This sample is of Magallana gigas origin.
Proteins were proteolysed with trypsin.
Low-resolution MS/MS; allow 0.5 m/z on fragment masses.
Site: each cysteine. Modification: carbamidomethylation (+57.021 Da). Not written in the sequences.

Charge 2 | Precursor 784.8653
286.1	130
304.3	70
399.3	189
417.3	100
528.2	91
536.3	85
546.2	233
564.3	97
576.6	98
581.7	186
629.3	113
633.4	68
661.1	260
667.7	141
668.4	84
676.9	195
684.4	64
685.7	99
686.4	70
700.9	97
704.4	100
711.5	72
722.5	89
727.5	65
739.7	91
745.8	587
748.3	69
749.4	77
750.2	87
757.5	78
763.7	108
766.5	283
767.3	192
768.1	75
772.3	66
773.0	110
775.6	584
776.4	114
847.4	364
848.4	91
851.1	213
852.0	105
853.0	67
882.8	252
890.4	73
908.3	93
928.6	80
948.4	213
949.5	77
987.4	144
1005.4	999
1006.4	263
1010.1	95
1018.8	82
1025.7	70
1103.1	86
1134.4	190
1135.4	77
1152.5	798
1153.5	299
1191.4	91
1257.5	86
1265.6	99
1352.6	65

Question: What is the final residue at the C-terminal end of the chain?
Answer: Arginine (R).

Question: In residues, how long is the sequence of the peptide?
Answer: The peptide is 13 residues long.

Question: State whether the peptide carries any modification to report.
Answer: Nope.

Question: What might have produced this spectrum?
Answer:
1. SESIFGTWDELER (prob. 99%)

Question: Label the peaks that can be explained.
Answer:
286.1 b3-H2O or y2-H2O
399.3 y3-H2O or b4-H2O
417.3 y3 or b4
528.2 y4-H2O
536.3 a5
546.2 y4 or b5-H2O
564.3 b5
633.4 y10 2+
661.1 y5
676.9 y11 2+
704.4 b7-H2O
775.6 precursor-H2O 2+
847.4 y6
848.4 y6 M+1
890.4 b8-H2O
908.3 b8
948.4 y7
949.5 y7 M+1
987.4 y8-H2O
1005.4 y8
1006.4 y8 M+1
1134.4 b10-H2O or y9-H2O
1152.5 y9
1153.5 y9 M+1
1265.6 y10
1352.6 y11

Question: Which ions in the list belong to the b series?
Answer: b5 and b8.